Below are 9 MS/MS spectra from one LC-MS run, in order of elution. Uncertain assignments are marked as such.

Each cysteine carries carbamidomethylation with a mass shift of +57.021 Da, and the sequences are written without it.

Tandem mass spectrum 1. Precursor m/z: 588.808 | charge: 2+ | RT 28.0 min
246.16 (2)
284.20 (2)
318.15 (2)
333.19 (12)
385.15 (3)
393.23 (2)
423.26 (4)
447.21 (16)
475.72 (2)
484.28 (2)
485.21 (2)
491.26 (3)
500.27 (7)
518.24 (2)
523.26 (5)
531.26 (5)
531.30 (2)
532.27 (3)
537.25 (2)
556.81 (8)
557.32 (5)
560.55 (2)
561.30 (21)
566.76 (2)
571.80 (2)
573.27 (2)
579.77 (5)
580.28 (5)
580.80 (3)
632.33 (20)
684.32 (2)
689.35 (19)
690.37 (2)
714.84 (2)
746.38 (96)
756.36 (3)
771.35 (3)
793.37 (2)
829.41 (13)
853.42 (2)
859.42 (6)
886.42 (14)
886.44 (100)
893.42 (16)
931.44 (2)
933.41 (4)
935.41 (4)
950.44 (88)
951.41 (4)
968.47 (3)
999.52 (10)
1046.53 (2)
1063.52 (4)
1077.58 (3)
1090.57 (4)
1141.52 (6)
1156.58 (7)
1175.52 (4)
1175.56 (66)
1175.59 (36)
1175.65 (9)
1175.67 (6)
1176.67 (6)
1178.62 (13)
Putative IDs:
  IIGM[Oxidation]GGALDSAR (high, 99%)
PTMs: oxidation on M4 | Protein: Malate dehydrogenase (D1631_07460, A0A3M7LBH1) | Observed mass: 1175.601 Da
Identified fragments: y10-CH4SO = 886.44 | y8 = 746.38 | y10 = 950.44 | y5 = 561.30 | y6 = 632.33 | y7 = 689.35 | y9 = 893.42 | y9 2+ = 447.21 | y9-CH4SO = 829.41 | y3 = 333.19 | y11-CH4SO = 999.52 | precursor-CH4SO 2+ = 556.81 | y11-H2O 2+ = 523.26 | y10-NH3 = 933.41 | y11 = 1063.52 | y11 2+ = 532.27 | y2 = 246.16 | b10 = 931.44 | internal-IGM[Oxidation] = 318.15 | y10 2+ = 475.72

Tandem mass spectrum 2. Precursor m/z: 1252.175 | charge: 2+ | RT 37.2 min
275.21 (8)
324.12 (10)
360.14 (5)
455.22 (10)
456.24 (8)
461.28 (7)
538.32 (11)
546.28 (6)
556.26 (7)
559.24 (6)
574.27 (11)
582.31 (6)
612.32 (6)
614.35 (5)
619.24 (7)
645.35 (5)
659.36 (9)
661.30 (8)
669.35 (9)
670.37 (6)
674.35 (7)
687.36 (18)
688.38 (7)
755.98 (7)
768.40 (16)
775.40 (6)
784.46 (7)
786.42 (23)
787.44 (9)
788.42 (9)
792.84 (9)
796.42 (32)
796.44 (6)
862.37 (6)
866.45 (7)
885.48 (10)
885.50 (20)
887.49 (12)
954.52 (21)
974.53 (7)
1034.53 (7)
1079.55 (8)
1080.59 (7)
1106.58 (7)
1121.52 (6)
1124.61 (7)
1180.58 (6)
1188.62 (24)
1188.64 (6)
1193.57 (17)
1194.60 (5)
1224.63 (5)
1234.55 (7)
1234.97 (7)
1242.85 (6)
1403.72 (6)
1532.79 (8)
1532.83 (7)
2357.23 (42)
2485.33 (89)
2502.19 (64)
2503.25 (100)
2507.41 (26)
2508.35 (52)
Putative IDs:
  LTETELVVSPLKGGPADEQTYKK (fairly high, 90%)
PTMs: none | Observed mass: 2502.335 Da
Identified fragments: b22 = 2357.23 | y6 = 796.42 | b7 = 786.42 | b9-H2O = 954.52 | b8 = 885.50 | b6 = 687.36 | y11 = 1193.57 | b7-H2O = 768.40 | b5 = 574.27 | b6-H2O = 669.35 | b16-NH3 2+ = 788.42 | y9 = 1079.55 | y2 = 275.21 | b21-NH3 2+ = 1106.58 | b5-H2O = 556.26 | y20 2+ = 1080.59 | a5 = 546.28 | internal-ETE = 360.14

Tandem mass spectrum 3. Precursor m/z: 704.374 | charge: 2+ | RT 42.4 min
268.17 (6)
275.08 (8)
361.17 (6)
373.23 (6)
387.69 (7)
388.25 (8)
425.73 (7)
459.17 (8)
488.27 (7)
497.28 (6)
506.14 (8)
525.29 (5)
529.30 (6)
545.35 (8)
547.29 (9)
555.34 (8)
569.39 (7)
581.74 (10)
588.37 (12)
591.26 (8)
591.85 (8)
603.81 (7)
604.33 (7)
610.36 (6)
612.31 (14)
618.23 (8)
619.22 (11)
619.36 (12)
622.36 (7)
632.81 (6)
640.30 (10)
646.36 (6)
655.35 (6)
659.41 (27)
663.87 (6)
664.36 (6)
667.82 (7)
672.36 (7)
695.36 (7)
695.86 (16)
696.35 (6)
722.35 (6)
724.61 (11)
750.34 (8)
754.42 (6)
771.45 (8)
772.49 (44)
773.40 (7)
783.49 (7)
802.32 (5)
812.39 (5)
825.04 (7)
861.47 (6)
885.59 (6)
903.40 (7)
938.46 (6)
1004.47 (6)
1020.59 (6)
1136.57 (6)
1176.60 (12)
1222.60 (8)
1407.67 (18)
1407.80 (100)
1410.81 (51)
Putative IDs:
  CGGTM[Oxidation]LLATVVAAK (fairly high, 90%)
PTMs: oxidation on M5 | Protein: Polyribonucleotide nucleotidyltransferase (pnp, A0A3M7TIS5) | Observed mass: 1406.733 Da
Identified fragments: y8 = 772.49 | y7 = 659.41 | precursor-NH3 2+ = 695.86 | y6 = 588.37 | y4 = 388.25 | b5-CH4SO = 459.17 | b6-H2O = 618.23 | b3 = 275.08 | b9-H2O = 903.40 | precursor-H2O 2+ = 695.36 | y9 = 885.59

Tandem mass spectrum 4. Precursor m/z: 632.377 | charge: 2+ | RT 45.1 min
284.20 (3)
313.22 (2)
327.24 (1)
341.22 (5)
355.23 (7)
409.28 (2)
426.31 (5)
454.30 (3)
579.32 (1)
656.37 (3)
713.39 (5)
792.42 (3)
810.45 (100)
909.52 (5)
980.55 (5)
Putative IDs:
  LGIAVPGPVIDGR (fairly high, 90%)
PTMs: none | Observed mass: 1262.739 Da
Identified fragments: y8 = 810.45 | b4 = 355.23 | y10 = 980.55 | y9 = 909.52 | internal-GIAV = 341.22 | y7 = 713.39 | a5 = 426.31 | b3 = 284.20 | b5 = 454.30 | y6 = 656.37 | a4 = 327.24 | internal-PGPVID = 579.32

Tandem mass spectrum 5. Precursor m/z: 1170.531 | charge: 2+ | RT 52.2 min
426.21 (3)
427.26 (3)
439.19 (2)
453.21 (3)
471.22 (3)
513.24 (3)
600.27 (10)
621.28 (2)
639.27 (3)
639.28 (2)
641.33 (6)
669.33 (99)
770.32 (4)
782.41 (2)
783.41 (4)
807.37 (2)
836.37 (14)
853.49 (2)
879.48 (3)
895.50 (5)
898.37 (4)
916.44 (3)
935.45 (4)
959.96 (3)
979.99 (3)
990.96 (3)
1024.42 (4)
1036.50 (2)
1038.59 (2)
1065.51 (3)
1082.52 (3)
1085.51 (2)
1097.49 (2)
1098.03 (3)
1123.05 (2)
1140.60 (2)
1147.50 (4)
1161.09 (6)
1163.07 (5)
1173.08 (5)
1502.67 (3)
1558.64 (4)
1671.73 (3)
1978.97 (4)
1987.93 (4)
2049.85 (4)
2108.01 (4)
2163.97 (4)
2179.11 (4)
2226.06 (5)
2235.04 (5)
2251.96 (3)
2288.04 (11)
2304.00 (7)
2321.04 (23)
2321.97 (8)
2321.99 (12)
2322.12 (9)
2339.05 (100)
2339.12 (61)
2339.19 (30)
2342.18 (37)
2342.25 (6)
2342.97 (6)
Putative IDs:
  ENNLEYCTGNSYLIPFDYK (fairly high, 90%)
PTMs: only the fixed ones | Observed mass: 2339.047 Da
Identified fragments: y5 = 669.33 | b5 = 600.27 | y7 = 895.50 | b8 = 1024.42 | b13 = 1558.64 | b14 = 1671.73 | b4-H2O = 453.21 | b4 = 471.22 | y18-NH3 2+ = 1097.49 | y6 = 782.41

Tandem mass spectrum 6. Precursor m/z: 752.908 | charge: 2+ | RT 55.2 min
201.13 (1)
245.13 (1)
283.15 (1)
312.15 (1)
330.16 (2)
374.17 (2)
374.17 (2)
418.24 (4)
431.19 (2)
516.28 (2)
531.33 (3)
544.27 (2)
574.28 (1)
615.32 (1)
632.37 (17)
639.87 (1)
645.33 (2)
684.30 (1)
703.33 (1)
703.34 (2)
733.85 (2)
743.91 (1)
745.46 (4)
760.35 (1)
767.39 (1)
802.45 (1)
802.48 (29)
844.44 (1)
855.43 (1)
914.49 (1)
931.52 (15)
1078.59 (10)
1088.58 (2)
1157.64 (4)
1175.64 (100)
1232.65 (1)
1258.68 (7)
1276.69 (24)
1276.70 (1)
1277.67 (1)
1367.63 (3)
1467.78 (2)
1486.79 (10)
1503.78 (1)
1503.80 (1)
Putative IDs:
  DLTPFEGITLGSVR (high, 99%)
PTMs: none | Observed mass: 1503.801 Da
Identified fragments: y11 = 1175.64 | y8 = 802.48 | y12 = 1276.69 | y6 = 632.37 | y9 = 931.52 | y10 = 1078.59 | y12-H2O = 1258.68 | y11-H2O = 1157.64 | y4 = 418.24 | y7 = 745.46 | y5 = 531.33 | internal-PFEGI = 544.27 | b3 = 330.16 | internal-PFEGIT = 645.33 | internal-PFE = 374.17 | internal-PFEG = 431.19 | b6 = 703.33 | internal-PF = 245.13 | b8-H2O = 855.43 | b3-H2O = 312.15 | b7 = 760.35 | b5 = 574.28 | a2 = 201.13 | y9-NH3 = 914.49

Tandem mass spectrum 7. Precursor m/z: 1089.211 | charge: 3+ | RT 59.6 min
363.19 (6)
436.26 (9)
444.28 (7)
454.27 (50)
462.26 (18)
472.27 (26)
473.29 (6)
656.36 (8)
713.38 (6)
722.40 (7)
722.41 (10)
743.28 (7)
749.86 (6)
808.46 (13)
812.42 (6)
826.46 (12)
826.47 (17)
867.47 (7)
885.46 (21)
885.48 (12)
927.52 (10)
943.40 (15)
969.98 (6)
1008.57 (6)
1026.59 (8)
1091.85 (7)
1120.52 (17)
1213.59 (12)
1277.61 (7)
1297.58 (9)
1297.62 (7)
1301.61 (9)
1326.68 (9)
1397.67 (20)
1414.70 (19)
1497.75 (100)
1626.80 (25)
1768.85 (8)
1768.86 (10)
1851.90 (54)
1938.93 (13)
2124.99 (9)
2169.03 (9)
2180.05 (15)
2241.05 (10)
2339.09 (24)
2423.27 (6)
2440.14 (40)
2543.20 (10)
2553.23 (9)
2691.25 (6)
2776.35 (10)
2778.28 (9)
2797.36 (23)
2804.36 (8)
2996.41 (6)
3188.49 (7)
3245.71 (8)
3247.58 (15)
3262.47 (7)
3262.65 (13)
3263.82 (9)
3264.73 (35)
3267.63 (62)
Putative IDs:
  GTVTLPSGLTVDADSPQEPVSDDVYFIVTDK (high, 99%)
PTMs: none | Protein: 4Fe-4S dicluster domain-containing protein (D1631_10120, A0A3M7LEG3) | Observed mass: 3264.611 Da
Identified fragments: y13 = 1497.75 | y16 = 1851.90 | b5-H2O = 454.27 | y22 = 2440.14 | b5 = 472.27 | y14 = 1626.80 | y21 = 2339.09 | y26 2+ = 1397.67 | b15 = 1414.70 | y4 = 462.26 | y20 2+ = 1120.52 | b9 = 826.47 | b9-H2O = 808.46 | y17 = 1938.93 | y7 = 885.48 | b18 = 1768.86 | b10 = 927.52 | y6 = 722.41 | y26-H2O = 2776.35 | y19 = 2124.99 | y23 = 2553.23 | y11 = 1301.61 | b27 = 2804.36 | b11 = 1026.59 | b7 = 656.36 | a5 = 444.28 | y7-H2O = 867.47 | y3 = 363.19 | b8 = 713.38 | y17 2+ = 969.98 | b11-H2O = 1008.57 | b26 = 2691.25

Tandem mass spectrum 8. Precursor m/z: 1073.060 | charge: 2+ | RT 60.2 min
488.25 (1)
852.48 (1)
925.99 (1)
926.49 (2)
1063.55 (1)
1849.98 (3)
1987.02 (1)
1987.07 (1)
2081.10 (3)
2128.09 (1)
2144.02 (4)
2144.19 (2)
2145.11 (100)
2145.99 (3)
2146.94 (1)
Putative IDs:
  SAHPM[Oxidation]GVLSSLTSALTAFNPK (low, 60%)
  other (low, 40%)
Observed mass: 2144.105 Da
Identified fragments: precursor = 2145.11 | y18 = 1849.98 | y19 = 1987.02 | y4-NH3 = 488.25

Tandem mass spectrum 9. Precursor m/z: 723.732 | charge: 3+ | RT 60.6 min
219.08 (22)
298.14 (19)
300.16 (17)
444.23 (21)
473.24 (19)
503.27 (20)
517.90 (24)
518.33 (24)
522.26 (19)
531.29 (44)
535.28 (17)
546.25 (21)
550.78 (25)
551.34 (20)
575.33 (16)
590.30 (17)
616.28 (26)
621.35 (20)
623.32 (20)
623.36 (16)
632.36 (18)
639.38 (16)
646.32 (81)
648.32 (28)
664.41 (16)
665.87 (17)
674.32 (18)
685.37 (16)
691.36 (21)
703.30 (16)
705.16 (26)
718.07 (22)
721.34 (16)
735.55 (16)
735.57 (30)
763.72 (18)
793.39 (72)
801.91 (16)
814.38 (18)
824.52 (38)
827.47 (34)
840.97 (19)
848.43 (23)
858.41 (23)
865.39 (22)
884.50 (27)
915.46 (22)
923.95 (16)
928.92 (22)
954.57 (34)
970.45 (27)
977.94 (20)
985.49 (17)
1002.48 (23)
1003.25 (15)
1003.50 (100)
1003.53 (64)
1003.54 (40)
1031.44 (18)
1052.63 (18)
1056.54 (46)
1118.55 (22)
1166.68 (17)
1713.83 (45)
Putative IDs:
  KLLALDVAEVNPLFDIQDR (fairly high, 90%)
PTMs: none | Protein: Formimidoylglutamase (hutG, A0A3M7L9D3) | Observed mass: 2168.174 Da
Identified fragments: y5 = 646.32 | y6 = 793.39 | y8 = 1003.53 | y4 = 531.29 | b8 = 824.52 | y9-NH3 2+ = 550.78 | precursor-NH3 3+ = 718.07 | internal-PLFD = 473.24 | b12 2+ = 632.36 | b10 = 1052.63 | internal-ALD = 300.16 | b11 = 1166.68 | b11-NH3 2+ = 575.33 | b12-H2O 2+ = 623.36

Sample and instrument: The sample was obtained from Chryseobacterium nematophagum. Sample conditions: material: culture supernatant (secreted proteins); time: overnight culture; extract: TCA precipitation. The digestion used trypsin. Instrument for these spectra: timsTOF HT.